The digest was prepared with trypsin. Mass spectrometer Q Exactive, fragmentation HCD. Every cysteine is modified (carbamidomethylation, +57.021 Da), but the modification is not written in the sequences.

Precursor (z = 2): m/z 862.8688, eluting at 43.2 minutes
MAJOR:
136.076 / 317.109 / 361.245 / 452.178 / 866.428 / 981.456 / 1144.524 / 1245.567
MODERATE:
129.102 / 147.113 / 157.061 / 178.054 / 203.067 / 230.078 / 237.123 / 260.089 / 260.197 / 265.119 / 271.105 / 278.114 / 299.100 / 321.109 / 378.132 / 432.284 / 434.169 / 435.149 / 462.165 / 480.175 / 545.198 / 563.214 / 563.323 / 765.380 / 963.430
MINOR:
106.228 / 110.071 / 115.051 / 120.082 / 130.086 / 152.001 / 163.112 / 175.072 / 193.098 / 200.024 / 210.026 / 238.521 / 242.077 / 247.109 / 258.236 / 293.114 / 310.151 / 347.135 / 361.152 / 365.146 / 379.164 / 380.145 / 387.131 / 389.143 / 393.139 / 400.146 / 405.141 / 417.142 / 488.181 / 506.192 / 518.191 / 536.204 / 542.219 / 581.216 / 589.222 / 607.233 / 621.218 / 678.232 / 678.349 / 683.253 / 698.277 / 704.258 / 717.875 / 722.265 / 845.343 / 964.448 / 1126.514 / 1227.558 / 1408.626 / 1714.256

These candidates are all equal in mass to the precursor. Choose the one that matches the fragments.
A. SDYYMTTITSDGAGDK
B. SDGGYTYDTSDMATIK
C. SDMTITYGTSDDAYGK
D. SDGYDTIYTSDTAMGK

SDGGYTYDTSDMATIK (B).

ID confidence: very high
Matched peaks: 115.051 = int GG, 129.102 = y1-H2O, 130.086 = y1-NH3, 136.076 = Y immonium, 147.113 = y1, 175.072 = a2, 203.067 = b2, 230.078 = int DGG, 237.123 = int YT-CO, 242.077 = b3-H2O, 247.109 = int YT-H2O, 260.089 = b3, 260.197 = y2, 265.119 = int YT, 278.114 = int GGY, 299.100 = b4-H2O, 317.109 = b4, 361.245 = y3, 379.164 = int GGYT, 380.145 = int TYD, 393.139 = int DGGY, 405.141 = int SDMA, 432.284 = y4, 452.178 = a5, 462.165 = b5-H2O, 480.175 = b5, 563.214 = b6-H2O, 563.323 = y5, 581.216 = b6, 678.349 = y6, 765.380 = y7, 866.428 = y8, 981.456 = y9, 1126.514 = y10-H2O, 1144.524 = y10, 1227.558 = y11-H2O, 1245.567 = y11, 1408.626 = y12